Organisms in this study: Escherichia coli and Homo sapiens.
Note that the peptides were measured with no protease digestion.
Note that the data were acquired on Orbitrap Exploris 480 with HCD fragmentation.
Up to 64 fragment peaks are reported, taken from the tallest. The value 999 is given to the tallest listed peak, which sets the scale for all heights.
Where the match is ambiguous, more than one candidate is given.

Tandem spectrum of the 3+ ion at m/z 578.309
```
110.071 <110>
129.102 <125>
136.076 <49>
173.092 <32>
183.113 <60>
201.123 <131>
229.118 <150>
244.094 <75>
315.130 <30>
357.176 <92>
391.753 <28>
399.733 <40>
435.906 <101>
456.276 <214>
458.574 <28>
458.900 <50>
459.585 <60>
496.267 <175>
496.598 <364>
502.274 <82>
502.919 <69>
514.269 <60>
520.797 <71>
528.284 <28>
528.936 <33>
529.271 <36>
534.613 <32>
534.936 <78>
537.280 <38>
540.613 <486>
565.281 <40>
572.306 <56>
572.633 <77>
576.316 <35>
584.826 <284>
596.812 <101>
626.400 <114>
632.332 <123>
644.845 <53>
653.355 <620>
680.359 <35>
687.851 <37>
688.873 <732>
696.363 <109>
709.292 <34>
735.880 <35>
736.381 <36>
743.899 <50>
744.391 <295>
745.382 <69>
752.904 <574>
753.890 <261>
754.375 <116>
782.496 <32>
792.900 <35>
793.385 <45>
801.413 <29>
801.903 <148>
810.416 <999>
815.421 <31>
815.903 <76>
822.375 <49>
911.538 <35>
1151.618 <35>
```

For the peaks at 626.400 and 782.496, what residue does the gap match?
The observed gap, 156.096, agrees with the residue mass of arginine (R), 156.101.

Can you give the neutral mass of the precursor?
The m/z less the proton mass (1.00728), all multiplied by 3, is 1731.905 Da.

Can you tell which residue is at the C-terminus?
L/I, that is, leucine or isoleucine.

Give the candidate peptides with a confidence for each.
IDQAHQEERPIRQI
Est. probability: 0.99

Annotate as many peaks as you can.
110.07 → H immonium
201.12 → a2
229.12 → b2
244.09 → int DQ
315.13 → int DQA
357.18 → b3
391.75 → y6^2
456.28 → y7^2
459.59 → y11^3
502.27 → y12^3
520.80 → y8^2
540.61 → y13^3
572.31 → parent-H2O^3
572.63 → parent-NH3^3
576.32 → y9-NH3^2
584.83 → y9^2
626.40 → y5
644.85 → y10-NH3^2
653.36 → y10^2
680.36 → y11-NH3^2
688.87 → y11^2
743.90 → y12-H2O^2
744.39 → y12-NH3^2
752.90 → y12^2
782.50 → y6
792.90 → b13-NH3^2
801.41 → b13^2
801.90 → y13-NH3^2
810.42 → y13^2
822.38 → b7
911.54 → y7
1151.62 → y9-NH3